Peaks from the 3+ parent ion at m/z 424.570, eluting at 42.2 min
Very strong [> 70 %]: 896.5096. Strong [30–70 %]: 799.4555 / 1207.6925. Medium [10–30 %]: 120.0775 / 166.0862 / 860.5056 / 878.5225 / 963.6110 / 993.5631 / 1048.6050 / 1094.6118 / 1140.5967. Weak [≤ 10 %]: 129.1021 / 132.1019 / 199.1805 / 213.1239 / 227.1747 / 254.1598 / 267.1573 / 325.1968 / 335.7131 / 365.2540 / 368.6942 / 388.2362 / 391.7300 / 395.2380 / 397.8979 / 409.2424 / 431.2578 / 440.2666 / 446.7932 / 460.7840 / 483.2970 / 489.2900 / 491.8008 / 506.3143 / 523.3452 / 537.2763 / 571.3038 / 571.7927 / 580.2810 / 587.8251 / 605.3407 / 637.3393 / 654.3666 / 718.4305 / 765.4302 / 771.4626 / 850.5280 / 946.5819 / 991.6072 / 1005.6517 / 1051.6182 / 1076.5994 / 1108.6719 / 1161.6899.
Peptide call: RPIRFEPPM(ox)L (0.99)
Calculated monoisotopic mass: 1270.6856 Da
Share of listed intensity explained: 49%
Backbone bonds with an ion: 7 of 9
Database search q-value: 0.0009
Species: Homo sapiens
Residues whose order the peaks leave open: R1-P2, I3-R4
Labelled peaks: b7 (896.5096) | b6 (799.4555) | b9 (1140.5967) | b8 (993.5631) | b9-CH4SO (1076.5994) | y1 (132.1019) | a6 (771.4626) | b4-NH3 (506.3143) | b4 (523.3452) | y4-CH4SO (409.2424) | b2 (254.1598) | b5++ (335.7131)

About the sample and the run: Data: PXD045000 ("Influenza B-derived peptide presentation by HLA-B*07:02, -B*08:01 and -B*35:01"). Source species: Homo sapiens. Experimental condition: strain: C1R.B*07:02; material: B-lymphoblastoid cells; genotype: transfected with HLA-B*07:02; treatment: uninfected; extract: HLA class I peptides immunopurified with W6/32 antibody; fraction: pool 6. Digestion protocol: none (no protease). The instrument was Q Exactive.